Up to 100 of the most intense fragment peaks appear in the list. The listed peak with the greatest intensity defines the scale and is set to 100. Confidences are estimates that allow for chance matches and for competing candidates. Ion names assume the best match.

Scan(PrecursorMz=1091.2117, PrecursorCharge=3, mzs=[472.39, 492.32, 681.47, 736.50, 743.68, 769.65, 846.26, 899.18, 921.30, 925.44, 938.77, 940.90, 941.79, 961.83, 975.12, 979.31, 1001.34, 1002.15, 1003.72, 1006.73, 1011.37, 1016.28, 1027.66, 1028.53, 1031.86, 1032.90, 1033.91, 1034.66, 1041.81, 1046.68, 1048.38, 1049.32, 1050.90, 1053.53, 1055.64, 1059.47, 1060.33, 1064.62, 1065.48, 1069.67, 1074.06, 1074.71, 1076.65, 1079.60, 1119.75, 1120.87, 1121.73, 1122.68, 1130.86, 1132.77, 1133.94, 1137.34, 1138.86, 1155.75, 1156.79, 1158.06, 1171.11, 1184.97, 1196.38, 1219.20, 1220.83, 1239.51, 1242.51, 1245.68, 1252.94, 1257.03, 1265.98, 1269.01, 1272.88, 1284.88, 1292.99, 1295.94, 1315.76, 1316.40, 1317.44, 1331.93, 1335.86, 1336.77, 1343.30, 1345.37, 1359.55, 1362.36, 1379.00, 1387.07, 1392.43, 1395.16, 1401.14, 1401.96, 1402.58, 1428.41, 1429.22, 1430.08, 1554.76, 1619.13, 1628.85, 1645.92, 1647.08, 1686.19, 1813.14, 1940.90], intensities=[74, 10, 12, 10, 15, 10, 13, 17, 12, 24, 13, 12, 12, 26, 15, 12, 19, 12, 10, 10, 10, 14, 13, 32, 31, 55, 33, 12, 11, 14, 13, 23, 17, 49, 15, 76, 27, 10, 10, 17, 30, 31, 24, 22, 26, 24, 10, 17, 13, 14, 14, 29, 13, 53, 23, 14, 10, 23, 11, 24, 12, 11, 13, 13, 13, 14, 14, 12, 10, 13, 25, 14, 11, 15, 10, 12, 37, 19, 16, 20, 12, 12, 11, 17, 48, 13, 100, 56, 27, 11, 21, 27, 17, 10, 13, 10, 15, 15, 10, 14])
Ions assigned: y4 = 472.39; y7 = 743.68; b20^2 = 1027.66; y19^2 = 1059.47; y10 = 1119.75; b12 = 1155.75; b12 M+1 = 1156.79; y23^2 = 1242.51; y24^2 = 1292.99; b25^2 = 1315.76; y12 = 1331.93; b27^2 = 1401.14; b18 = 1813.14
Top candidate: AETEAGETGPLVTEADIQQIVSAW(+31.99)TGIPVEK
Reliability: 40%
Precursor neutral mass: 3270.613 Da

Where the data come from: The sample was sourced from Selaginella moellendorffii. The sample: run type: fraction series; material: green tissue; extract: native protein extract, size exclusion chromatography; fraction: SEC fraction 12. Digestion of the proteins employed trypsin. Instrument: Orbitrap Fusion Lumos. Expect fragment mass errors of up to 0.5 m/z.